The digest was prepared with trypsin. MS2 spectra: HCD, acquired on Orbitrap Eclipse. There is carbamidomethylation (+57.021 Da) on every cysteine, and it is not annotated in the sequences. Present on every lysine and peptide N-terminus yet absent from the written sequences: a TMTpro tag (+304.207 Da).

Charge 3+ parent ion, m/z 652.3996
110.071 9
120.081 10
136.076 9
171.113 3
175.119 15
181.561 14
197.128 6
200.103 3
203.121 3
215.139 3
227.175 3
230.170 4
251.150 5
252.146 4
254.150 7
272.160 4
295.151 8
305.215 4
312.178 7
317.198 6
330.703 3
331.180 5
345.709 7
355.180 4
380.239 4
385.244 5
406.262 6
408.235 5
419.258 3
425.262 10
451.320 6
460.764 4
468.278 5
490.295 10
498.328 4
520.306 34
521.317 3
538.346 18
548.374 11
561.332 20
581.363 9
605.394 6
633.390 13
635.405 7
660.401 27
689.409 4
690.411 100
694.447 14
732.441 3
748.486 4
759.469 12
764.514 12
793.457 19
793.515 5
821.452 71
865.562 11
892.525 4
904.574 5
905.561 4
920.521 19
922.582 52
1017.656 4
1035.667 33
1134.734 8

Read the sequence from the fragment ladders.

Precursor m/z 652.3996, charge 3+, neutral mass 1954.177 Da.

With water plus a proton (19.018) as the starting point, the y ladder from the C-terminus reads:
y1 175.119: +156.101 = R
y2 312.178: +137.059 = H
y3 425.262: +113.084 = L/I
y4 538.346: +113.084 = L/I
y6 764.514: +226.168 = a gap consistent with L/I + L/I
y7 865.562: +101.048 = T
y8 922.582: +57.020 = G
y9 1035.667: +113.085 = L/I
y10 1134.734: +99.067 = V
Taking the last y ion from MH+ leaves 820.45 = a gap, left open

Take a proton (1.007) as the start and read the b series from the N-terminus:
b1 406.262: +405.255 = T with the terminal +304.21
b2 520.306: +114.044 = N
b3 633.390: +113.084 = L/I
b4 690.411: +57.021 = G
b5 821.452: +131.041 = M
b6 920.521: +99.069 = V

Putting the steps together: TNLGMVLGT[226.168]LLHR. This is not a full sequence. I and L are not distinguished.

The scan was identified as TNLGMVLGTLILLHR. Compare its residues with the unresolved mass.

226.168: LI, 226.168 by calculation
The peptide's calculated mass is 1954.172 Da.

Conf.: very strong
Ions assigned: immonium H 110.071, internal-LG 171.113, y1 175.119, internal-TL-H2O 197.128, internal-TL 215.139, internal-LI 227.175, internal-LH 251.150, internal-LGT-H2O 254.150, internal-LGT 272.160, y2-NH3 295.151, tag ion 305.215, y2 312.178, internal-LGTL 385.244, b1 406.262, y3-NH3 408.235, y3 425.262, b2 520.306, y4-NH3 521.317, y4 538.346, a3 605.394, b3 633.390, b4 690.411, y6 764.514, a5 793.457, b5 821.452, y7 865.562, a6 892.525, y8-H2O 904.574, y8-NH3 905.561, b6 920.521, y8 922.582, y9-H2O 1017.656, y9 1035.667, y10 1134.734